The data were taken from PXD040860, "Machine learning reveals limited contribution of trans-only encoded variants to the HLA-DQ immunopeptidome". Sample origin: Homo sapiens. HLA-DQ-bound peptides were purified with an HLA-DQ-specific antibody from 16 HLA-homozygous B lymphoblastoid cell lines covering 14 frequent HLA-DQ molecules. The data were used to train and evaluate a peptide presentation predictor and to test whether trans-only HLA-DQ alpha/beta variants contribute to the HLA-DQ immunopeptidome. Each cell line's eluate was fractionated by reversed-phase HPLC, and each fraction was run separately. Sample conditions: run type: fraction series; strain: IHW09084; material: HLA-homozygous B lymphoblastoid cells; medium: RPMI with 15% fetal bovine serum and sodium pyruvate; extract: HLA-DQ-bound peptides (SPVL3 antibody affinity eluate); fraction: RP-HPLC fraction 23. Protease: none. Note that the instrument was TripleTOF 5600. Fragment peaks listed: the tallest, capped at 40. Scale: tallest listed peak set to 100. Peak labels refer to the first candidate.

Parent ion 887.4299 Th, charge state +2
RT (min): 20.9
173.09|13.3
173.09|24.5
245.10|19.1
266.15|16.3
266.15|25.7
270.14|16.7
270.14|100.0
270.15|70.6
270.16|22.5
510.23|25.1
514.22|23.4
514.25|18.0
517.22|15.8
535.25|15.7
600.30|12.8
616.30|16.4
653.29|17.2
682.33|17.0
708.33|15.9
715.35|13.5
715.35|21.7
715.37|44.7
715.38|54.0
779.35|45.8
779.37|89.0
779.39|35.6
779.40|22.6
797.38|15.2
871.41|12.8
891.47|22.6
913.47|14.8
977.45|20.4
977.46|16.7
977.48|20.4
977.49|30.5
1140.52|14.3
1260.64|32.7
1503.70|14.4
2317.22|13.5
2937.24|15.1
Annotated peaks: y2 (173.09); y3 (270.14); y5 (514.22); y7 (682.33); y8 (779.37); y10 (977.48); y11 (1140.52); b7 (797.38); b12 (1260.64); y10-CH4SO (913.47); b6-H2O (616.30); b9-H2O (977.46); int. PPA (266.15)
Match: VAVNSYYPTPPAPM(+15.99)PGP
Match probability: 90%
Modifications: oxidation on M14
Molecular formula: C82H120N18O24S
Calculated monoisotopic mass: 1772.8444 Da
Matched intensity: 38%
Backbone bonds with an ion: 7 of 16
Species: Homo sapiens
Precursor neutral mass: 1772.845 Da